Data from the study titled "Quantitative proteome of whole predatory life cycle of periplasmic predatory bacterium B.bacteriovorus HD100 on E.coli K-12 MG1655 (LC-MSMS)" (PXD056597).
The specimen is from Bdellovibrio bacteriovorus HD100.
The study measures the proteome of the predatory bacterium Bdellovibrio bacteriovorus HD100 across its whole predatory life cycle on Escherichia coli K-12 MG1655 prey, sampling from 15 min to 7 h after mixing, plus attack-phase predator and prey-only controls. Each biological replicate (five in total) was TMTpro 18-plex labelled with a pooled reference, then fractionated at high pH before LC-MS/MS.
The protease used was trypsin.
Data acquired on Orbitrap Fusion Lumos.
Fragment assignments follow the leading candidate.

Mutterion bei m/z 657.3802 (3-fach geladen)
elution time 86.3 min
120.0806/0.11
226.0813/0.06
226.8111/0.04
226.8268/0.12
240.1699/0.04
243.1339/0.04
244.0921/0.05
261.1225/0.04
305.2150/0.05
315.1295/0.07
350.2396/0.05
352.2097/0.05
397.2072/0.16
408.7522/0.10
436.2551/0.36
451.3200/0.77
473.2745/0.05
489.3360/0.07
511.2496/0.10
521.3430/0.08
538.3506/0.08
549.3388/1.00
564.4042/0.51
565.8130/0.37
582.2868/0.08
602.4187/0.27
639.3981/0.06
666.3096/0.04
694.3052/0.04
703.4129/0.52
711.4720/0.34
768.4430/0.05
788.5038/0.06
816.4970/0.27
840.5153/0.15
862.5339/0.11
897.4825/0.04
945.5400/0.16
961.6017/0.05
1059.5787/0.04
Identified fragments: 120.08 -> imm. F; 226.08 -> internal EN-H2O; 243.13 -> internal LE; 244.09 -> internal EN; 305.22 -> whole tag; 315.13 -> internal ENA; 397.21 -> internal PGLE; 436.26 -> b1; 451.32 -> y1; 511.25 -> internal PGLEN; 521.34 -> a2; 549.34 -> b2; 564.40 -> y2; 582.29 -> internal PGLENA; 703.41 -> b4; 711.47 -> y3; 788.50 -> a5; 816.50 -> b5; 840.52 -> y4; 945.54 -> b6; 1059.58 -> b7
Sequence: [TMTpro]-MIPGLENAEFLK[TMTpro] (almost certain, 99%)
Formula: C78[13C]14H150N16[15N]4O24S
Calculated mass: 1969.1204 Da
Precursor error: -0.8 ppm
Backbone bonds with an ion: 10 of 11
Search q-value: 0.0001
Species: Bdellovibrio bacteriovorus